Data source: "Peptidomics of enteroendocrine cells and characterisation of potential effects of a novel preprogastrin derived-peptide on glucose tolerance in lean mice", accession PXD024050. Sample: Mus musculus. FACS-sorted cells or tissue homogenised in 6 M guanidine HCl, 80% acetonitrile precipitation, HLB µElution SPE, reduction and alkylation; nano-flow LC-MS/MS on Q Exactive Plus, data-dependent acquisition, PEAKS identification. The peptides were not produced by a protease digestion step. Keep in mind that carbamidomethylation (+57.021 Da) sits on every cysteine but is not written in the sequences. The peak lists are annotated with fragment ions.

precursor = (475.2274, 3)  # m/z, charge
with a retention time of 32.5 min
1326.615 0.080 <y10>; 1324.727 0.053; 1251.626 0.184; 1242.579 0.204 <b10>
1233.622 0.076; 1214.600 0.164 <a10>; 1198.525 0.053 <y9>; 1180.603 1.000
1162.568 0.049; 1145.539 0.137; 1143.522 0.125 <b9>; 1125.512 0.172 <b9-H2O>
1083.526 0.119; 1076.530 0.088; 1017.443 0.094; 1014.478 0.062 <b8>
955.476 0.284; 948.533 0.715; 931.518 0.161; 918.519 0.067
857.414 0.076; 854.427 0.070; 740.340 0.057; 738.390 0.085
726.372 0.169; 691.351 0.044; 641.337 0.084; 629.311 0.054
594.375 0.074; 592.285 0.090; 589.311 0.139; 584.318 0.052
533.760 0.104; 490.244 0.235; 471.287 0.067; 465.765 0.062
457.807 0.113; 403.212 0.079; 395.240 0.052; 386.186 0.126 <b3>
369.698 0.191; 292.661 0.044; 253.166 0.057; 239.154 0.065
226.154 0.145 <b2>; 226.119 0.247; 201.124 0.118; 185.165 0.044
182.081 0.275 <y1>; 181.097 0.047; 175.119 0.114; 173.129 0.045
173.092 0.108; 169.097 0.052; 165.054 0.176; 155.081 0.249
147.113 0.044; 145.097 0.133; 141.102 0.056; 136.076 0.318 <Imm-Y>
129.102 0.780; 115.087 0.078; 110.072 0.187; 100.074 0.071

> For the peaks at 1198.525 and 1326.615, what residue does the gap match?
The spacing of 128.090 matches lysine (K), whose residue mass is 128.095.

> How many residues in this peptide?
Number of residues: 11.

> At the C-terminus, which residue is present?
Tyrosine, i.e. Y.

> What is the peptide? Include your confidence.
1) PKCPKCDKEVY | 99%
Looks chimeric with: ATAPQTQHVSPMR (3+, m/z 475.24): b2 173.092, y1 175.119, y3 403.212, y4 490.244, y5 589.311, y6 726.372, y7 854.427, y8 955.476, y11 1251.626